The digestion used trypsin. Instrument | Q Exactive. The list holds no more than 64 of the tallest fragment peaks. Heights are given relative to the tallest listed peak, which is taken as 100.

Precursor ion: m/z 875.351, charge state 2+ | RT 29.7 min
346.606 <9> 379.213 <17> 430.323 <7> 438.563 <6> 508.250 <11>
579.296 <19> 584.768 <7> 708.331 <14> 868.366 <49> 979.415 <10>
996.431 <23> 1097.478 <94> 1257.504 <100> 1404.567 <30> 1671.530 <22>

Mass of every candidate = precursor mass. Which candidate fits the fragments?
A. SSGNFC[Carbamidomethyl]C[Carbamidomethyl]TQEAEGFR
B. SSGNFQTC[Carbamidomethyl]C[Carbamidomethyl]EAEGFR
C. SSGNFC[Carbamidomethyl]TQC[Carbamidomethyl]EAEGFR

Candidate C. b and y ions matched in the spectrum: 7 for A, 7 for B and 9 for C.

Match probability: 90%
Interpreted peaks:
  379.213 y3
  508.250 y4
  579.296 y5
  708.331 y6
  868.366 y7
  996.431 y8
  1097.478 y9
  1257.504 y10
  1404.567 y11